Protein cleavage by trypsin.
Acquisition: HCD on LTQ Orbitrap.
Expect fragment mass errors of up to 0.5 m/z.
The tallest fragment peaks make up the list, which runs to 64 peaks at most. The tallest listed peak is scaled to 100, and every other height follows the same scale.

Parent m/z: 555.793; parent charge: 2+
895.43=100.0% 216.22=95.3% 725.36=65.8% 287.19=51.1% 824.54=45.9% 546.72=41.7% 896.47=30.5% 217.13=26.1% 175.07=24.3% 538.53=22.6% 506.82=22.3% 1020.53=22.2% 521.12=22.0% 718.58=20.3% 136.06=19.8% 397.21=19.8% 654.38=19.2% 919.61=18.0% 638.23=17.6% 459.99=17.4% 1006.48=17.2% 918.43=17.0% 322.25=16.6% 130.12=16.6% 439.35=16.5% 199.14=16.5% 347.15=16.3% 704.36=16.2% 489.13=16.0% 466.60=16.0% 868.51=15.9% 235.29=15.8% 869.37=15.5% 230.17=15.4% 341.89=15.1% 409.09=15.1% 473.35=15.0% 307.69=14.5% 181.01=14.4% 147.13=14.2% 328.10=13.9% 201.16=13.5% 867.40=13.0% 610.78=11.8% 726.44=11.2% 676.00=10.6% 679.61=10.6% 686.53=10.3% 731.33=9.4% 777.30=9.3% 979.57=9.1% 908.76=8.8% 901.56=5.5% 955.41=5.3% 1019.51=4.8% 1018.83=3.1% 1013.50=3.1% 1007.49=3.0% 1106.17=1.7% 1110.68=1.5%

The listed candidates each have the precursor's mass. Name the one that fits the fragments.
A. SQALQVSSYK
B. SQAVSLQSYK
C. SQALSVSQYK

Answer: B (SQAVSLQSYK).

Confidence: 99%
Ion assignments: [(130.12, "y1-NH3"), (136.06, "Imm-Y"), (147.13, "y1"), (199.14, "b2-NH3"), (216.22, "b2"), (287.19, "b3"), (397.21, "y3"), (473.35, "b5"), (546.72, "precursor-H2O^2"), (638.23, "y5"), (725.36, "y6"), (726.44, "y6 iso1"), (824.54, "y7"), (895.43, "y8"), (896.47, "y8 iso1"), (1006.48, "y9-NH3"), (1007.49, "y9-NH3 iso1")]